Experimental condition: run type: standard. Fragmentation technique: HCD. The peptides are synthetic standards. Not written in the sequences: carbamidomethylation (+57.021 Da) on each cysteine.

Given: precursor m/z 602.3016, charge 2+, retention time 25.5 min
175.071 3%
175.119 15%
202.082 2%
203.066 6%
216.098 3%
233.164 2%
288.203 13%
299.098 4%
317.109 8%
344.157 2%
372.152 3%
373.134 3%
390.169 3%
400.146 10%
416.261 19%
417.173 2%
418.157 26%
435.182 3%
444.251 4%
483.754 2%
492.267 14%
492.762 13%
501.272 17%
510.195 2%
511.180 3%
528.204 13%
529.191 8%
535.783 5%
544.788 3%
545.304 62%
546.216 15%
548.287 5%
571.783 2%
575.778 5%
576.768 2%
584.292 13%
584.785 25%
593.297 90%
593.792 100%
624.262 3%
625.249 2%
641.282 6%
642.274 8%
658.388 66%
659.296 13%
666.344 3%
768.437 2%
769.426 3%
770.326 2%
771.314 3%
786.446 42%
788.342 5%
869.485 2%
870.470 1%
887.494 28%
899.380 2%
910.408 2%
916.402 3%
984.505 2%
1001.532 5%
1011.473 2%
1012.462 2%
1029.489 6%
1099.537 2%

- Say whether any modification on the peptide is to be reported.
  Nope.

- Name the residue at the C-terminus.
  Arginine [R].

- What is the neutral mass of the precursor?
  From (m/z − 1.00728) × 2 we get 1202.589 Da.

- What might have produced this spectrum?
  DSNTQIEQLR (high, 99%)

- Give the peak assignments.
  a2 (175.071); y1 (175.119); SN internal (202.082); b2 (203.066); NT internal (216.098); y2 (288.203); b3-H2O (299.098); b3 (317.109); NTQ internal (344.157); b4-H2O (400.146); y3 (416.261); b4 (418.157); y7(2+) (444.251); y8-H2O(2+) (492.267); y8-NH3(2+) (492.762); y8(2+) (501.272); b5-H2O (528.204); b5-NH3 (529.191); y9-H2O(2+) (535.783); y9(2+) (544.788); y4 (545.304); b5 (546.216); precursor-H2O(2+) (593.297); precursor-NH3(2+) (593.792); b6-H2O (641.282); b6-NH3 (642.274); y5 (658.388); b6 (659.296); y6-H2O (768.437); y6-NH3 (769.426); b7-H2O (770.326); b7-NH3 (771.314); y6 (786.446); b7 (788.342); y7-H2O (869.485); y7-NH3 (870.470); y7 (887.494); b8-NH3 (899.380); b8 (916.402); y8-NH3 (984.505); y8 (1001.532); b9-H2O (1011.473); b9-NH3 (1012.462); b9 (1029.489)

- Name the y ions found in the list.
  y1, y2, y3, y4, y5, y6, y7, y8 and y9.

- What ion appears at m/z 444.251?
  That peak, m/z 444.251, is y7(2+): the last 7 residues (TQIEQLR), charge 2+.